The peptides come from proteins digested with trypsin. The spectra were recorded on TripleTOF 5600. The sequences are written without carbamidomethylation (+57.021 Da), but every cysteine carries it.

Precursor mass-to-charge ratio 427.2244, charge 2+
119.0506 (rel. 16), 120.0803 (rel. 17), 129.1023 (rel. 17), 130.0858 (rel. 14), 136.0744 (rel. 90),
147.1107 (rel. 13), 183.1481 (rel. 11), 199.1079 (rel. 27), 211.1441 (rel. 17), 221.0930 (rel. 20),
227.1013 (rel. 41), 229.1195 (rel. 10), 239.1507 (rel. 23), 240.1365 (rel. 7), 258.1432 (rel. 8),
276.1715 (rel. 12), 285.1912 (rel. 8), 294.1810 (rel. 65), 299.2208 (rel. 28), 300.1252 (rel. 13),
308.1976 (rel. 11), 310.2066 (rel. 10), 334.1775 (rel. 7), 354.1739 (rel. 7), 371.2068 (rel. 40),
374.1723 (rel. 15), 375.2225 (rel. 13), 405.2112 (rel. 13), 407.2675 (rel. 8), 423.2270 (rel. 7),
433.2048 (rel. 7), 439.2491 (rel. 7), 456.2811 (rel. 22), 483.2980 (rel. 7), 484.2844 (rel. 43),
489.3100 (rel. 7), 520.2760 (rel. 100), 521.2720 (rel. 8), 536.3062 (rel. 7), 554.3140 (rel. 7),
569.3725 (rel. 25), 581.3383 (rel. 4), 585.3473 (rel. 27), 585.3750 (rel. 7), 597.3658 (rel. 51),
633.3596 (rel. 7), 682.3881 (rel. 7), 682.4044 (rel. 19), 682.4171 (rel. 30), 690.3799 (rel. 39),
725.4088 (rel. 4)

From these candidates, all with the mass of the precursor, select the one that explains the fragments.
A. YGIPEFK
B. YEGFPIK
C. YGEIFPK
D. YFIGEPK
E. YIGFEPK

A fits best. b and y ions matched in the spectrum: 8 for A, 2 for B, 4 for C, 2 for D and 4 for E.

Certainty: near certain, 99%
Fragment ions: 120.08 F immonium; 129.10 y1-H2O; 130.09 y1-NH3; 136.07 Y immonium; 147.11 y1; 221.09 b2; 276.17 y2-H2O; 294.18 y2; 334.18 b3; 374.17 int PEF; 405.21 y3-H2O; 423.23 y3; 520.28 y4; 633.36 y5; 690.38 y6